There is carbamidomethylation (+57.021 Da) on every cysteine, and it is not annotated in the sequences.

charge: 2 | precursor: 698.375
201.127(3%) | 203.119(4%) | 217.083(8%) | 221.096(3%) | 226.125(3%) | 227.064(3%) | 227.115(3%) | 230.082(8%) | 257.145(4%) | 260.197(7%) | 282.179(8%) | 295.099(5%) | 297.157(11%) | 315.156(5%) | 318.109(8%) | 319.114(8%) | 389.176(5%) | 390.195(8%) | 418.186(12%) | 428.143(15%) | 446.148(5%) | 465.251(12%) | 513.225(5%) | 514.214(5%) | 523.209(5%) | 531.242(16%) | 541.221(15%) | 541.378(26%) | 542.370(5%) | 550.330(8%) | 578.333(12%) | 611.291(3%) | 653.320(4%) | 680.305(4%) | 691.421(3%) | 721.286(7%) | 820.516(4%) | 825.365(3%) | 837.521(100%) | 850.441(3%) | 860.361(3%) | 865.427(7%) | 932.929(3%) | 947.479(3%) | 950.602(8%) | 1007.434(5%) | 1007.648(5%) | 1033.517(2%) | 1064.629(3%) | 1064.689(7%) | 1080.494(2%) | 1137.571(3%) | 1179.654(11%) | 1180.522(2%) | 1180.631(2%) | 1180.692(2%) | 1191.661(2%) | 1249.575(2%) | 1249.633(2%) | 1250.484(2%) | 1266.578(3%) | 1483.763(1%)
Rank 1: SEDGGLPAQPAIIK (high, 99%)
Chemical formula: C61H102N16O21
Calculated monoisotopic mass: 1394.7405 Da
Matched intensity: 50%
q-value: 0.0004
Annotation: y2 +IK 260.197 | y5 +PAI 541.378 | y8 +PAQ 837.521 | y9 +L 950.602 | y11 +GG 1064.629 | y12 +D 1179.654 | b2 +SE 217.083 | b5 +DGG 446.148 | b13 1249.633 | b5-H2O 428.143 | b6-H2O 541.221 | internal-LPA 282.179 | internal-PAQ 297.157 | internal-PAQPAI 578.333

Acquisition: organism=Oncorhynchus mykiss. The sample: material: posterior intestinal mucosa; treatment: Yersinia ruckeri biotype 2 (A7959-11) bath exposure; time: 3 days post exposure; extract: FASP tryptic digest. Enzymatic digestion was performed using trypsin. Spectra were acquired on TripleTOF 5600.